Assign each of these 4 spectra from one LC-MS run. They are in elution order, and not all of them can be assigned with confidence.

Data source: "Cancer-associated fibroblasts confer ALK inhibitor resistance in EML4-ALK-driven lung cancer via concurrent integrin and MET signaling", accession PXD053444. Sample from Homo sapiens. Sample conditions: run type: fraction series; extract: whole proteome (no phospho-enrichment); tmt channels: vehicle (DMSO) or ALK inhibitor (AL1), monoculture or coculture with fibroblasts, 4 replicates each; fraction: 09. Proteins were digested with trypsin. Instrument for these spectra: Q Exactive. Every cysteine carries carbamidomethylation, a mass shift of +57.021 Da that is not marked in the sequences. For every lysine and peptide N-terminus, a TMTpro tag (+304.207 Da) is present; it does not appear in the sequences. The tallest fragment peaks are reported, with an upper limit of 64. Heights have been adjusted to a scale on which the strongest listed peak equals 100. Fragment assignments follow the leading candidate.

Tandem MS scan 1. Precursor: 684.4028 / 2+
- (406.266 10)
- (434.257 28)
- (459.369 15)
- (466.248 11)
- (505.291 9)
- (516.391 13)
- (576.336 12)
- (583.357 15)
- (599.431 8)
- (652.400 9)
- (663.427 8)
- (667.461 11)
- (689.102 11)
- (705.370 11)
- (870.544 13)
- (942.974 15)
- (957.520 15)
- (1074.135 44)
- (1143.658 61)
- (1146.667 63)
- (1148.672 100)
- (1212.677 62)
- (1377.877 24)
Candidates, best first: no confident match
Neutral mass: 1366.791 Da

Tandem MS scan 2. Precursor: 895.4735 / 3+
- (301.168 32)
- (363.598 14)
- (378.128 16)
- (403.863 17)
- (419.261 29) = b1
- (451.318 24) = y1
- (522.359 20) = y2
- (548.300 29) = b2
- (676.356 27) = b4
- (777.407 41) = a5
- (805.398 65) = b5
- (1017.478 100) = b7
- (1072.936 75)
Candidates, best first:
  NEGAEPDLIRSSLMSEEAK | 0.90
PTMs: only the fixed ones; Monoisotopic mass: 2683.3984 Da; Precursor mass error: +0.1 ppm; Bond coverage: 7 of 18; Neutral mass: 2683.399 Da; Residues whose order the peaks leave open: G3-A4, P6-D7, L8-E17

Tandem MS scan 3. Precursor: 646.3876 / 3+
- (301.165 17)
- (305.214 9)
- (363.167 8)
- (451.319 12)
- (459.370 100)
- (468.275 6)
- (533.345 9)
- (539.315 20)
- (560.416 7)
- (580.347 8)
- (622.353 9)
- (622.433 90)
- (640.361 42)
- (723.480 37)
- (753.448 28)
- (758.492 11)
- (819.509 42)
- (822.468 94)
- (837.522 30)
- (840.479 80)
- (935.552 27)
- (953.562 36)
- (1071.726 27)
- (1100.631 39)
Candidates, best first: none found
Neutral mass: 1936.141 Da

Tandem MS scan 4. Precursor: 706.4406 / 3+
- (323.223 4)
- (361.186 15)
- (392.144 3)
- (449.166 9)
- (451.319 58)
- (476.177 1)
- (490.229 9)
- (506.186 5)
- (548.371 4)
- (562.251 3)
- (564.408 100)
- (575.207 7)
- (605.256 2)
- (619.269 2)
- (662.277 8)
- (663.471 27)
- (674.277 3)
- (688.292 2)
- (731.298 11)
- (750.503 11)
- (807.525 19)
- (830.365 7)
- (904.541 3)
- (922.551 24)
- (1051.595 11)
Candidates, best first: unknown
Neutral mass: 2116.300 Da